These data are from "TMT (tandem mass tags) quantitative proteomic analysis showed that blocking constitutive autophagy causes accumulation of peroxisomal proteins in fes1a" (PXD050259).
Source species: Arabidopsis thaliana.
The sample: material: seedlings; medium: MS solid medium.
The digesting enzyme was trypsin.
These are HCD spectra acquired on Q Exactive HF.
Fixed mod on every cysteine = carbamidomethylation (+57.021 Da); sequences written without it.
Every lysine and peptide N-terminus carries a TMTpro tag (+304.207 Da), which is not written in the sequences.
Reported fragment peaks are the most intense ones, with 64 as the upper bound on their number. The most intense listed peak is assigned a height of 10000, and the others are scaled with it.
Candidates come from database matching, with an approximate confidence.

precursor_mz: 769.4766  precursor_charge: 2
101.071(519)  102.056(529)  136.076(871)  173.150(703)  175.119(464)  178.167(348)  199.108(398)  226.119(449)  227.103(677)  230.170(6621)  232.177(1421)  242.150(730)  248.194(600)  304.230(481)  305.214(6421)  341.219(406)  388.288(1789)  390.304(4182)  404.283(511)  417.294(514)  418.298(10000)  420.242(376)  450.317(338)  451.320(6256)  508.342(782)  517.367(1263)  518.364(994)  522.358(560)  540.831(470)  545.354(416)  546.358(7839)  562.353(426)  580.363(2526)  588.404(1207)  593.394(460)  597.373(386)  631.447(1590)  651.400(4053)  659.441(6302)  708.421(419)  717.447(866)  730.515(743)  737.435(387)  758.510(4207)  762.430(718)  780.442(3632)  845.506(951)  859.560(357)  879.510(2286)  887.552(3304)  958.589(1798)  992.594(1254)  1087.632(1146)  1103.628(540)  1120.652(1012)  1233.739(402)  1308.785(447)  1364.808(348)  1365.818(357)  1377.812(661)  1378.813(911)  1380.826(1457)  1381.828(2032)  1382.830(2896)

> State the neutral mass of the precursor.
1536.939 Da, obtained as 2 × (m/z − 1.00728).

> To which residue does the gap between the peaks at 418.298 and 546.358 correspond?
The gap equals 128.060 and corresponds to glutamine (Q), which has a residue mass of 128.059.

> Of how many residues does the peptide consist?
Residue count: 8.

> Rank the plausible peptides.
{"LQLVEAEK": "very high, 99%"}

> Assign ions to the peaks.
101.071: Q immonium, 102.056: E immonium, 242.150: internal-QL, 305.214: cleaved tag, 341.219: internal-QLV, 390.304: a1, 418.298: b1, 451.320: y1, 518.364: a2, 546.358: b2, 562.353: y2-18, 580.363: y2, 631.447: a3, 651.400: y3, 659.441: b3, 730.515: a4, 758.510: b4, 762.430: y4-18, 780.442: y4, 859.560: a5, 879.510: y5, 887.552: b5, 958.589: b6, 992.594: y6, 1087.632: b7, 1103.628: y7-17, 1120.652: y7
Probable second peptide in the scan: IVAEQLPEETKAPQNLDAAK (4+), giving 517.367: b2, 522.358: y2, 588.404: b3, 593.394: y3, 708.421: y4, 717.447: b4, 845.506: b5